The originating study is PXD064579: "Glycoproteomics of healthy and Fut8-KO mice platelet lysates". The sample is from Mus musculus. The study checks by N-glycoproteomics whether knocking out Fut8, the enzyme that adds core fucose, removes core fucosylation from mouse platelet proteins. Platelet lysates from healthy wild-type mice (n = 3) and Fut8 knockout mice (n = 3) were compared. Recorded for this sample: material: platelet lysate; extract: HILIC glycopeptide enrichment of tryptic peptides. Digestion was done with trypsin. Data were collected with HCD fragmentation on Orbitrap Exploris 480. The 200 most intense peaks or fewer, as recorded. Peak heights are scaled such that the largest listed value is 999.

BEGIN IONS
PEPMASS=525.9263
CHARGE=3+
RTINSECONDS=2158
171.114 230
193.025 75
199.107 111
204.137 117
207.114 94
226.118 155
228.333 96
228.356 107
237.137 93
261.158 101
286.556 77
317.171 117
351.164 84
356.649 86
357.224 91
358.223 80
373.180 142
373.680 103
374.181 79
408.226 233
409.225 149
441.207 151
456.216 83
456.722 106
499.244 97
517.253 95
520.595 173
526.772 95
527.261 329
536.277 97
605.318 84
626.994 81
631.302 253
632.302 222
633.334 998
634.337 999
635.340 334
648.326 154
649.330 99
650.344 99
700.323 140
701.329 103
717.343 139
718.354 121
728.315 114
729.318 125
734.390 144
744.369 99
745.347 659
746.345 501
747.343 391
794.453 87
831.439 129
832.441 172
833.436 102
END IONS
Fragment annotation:
- y6, 633.334
- b6, 745.347
- b6 isotope, 746.345
- b6 2nd isotope, 747.343
- b5, 631.302
- y4, 408.226
- internal PT-CO, 171.114
- internal PQ, 226.118
- y7, 734.390
- b6^2+, 373.180
- y7-NH3, 717.343
- y8, 831.439
- y6^2+, 317.171
- y2, 204.137
- b6-NH3, 728.315
- internal PT, 199.107
- b6^2+ isotope, 373.680
- y3, 261.158
- y5, 536.277
- b4-H2O, 499.244
- b4, 517.253
- b3, 357.224
- b6^2+ 2nd isotope, 374.181
Putative peptide: SRLC(+57.02)NNPTPQFGGK - high, 99%
Formula: C66H106N22O21S
Bond coverage: 10 of 13
Protein: Thrombospondin-1 (Thbs1, P35441)
Residues: 516-529
Species: Mus musculus
Observed mass: 1574.757 Da